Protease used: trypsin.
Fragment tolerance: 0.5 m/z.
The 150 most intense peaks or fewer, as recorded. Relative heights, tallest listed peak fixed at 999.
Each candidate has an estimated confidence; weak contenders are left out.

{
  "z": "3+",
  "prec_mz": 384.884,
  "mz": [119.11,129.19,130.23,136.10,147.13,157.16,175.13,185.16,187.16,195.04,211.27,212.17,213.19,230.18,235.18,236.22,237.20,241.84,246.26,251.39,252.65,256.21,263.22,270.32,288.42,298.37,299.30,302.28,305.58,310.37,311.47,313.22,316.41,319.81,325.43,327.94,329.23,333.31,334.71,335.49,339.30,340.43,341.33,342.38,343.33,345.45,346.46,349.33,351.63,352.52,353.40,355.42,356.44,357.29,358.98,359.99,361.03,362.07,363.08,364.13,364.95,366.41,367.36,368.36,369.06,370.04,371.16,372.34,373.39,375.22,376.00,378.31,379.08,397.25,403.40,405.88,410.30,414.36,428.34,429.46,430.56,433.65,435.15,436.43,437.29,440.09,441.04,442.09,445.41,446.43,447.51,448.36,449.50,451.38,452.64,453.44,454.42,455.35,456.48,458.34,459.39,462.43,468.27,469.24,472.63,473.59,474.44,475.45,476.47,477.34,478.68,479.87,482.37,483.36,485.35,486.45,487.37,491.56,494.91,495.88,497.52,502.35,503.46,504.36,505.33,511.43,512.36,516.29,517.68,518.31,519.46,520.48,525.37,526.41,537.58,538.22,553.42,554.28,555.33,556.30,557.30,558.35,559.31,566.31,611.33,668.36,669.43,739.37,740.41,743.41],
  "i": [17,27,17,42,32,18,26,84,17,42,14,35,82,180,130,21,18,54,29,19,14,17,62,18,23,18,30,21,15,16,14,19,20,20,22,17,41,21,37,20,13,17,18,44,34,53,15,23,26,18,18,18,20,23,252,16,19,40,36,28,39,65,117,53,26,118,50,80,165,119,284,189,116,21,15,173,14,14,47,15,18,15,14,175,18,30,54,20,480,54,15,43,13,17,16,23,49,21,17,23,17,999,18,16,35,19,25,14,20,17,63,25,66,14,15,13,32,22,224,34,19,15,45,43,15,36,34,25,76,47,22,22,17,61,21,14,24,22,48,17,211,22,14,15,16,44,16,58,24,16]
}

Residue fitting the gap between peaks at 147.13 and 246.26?
The spacing of 99.13 matches valine (V), whose residue mass is 99.07.

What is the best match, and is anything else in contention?
1) TQLAAGEVHVK, probability 99%

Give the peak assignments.
y1 +K (147.13), y2 +V (246.26), y4 +VH (482.37), y6 +GE (668.36), y7 +A (739.37), y7²⁺ (370.04), y8²⁺ +A (405.88), y9²⁺ +L (462.43), b2 +TQ (230.18), b2-NH3 (213.19), b9-H2O²⁺ (445.41), b10-H2O²⁺ (494.91), y4 13C (483.36), y6 13C (669.43), y7 13C (740.41)

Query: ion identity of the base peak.
Assignment for m/z 462.43: y9²⁺, i.e. the last 9 residues (LAAGEVHVK), charge 2+.

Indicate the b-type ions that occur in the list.
b2.

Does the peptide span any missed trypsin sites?
It has none.